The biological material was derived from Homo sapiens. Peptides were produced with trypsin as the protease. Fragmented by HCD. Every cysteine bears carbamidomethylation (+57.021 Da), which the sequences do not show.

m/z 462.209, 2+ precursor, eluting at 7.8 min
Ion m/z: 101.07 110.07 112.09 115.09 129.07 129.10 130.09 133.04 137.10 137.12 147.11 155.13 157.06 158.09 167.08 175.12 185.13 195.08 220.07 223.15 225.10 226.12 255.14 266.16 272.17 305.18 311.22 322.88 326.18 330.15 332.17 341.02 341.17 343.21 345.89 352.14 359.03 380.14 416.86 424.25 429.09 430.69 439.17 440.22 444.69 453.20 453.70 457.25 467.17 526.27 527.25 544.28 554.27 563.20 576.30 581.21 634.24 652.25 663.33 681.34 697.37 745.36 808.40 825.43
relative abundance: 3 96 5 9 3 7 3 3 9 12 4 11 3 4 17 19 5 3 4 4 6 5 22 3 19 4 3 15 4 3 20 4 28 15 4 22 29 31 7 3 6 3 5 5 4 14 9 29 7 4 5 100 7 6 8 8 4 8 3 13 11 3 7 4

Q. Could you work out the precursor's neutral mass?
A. 922.403 Da, found by subtracting 1.00728 from the m/z and multiplying the difference by 2.

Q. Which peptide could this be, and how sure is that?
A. [Gln->pyro-Glu]-QMHSNAPR (confidence 99%)

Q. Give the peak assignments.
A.
- y5+, 544.28
- imm(H), 110.07
- b3+, 380.14
- y4+, 457.25
- y6++, 341.17
- a3+, 352.14
- y2-NH3+, 255.14
- y6-H2O++, 332.17
- y2+, 272.17
- y1+, 175.12
- y3+, 343.21
- precursor-H2O++, 453.20
- y6+, 681.34
- precursor-NH3++, 453.70
- b5+, 581.21
- b6+, 652.25
- b4+, 467.17
- internal HS, 225.10
- b5-H2O+, 563.20
- imm(R-NH3), 112.09
- y5-NH3+, 527.25
- y4-NH3+, 440.22
- a4+, 439.17
- y1-NH3+, 158.09
- y5-H2O+, 526.27
- b6-H2O+, 634.24
- y3-NH3+, 326.18
- y6-H2O+, 663.33
- imm(Q), 101.07